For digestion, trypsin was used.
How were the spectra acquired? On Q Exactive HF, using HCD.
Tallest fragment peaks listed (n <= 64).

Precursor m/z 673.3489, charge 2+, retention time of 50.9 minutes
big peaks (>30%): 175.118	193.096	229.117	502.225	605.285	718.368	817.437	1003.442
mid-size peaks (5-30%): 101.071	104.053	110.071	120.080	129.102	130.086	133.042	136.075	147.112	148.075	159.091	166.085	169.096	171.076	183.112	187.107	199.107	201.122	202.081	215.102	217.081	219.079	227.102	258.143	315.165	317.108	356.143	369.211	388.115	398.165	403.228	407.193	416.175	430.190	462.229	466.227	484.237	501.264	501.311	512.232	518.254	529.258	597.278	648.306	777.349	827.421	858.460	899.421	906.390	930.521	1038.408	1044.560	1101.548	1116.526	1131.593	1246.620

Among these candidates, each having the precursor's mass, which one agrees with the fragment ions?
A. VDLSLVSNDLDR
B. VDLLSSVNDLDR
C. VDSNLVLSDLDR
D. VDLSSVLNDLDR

Answer: C
The b and y ions that match come to 6 for A, 6 for B, 13 for C and 6 for D.

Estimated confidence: confident
Peak annotations: {"175.118": "y1", "187.107": "a2", "215.102": "b2", "315.165": "internal-SNL", "317.108": "internal-DSN", "398.165": "b4-H2O", "403.228": "y3", "416.175": "b4", "430.190": "internal-DSNL", "501.264": "a5", "512.232": "b5-NH3", "518.254": "y4", "529.258": "b5", "605.285": "y5", "718.368": "y6", "817.437": "y7", "930.521": "y8", "1044.560": "y9", "1131.593": "y10", "1246.620": "y11"}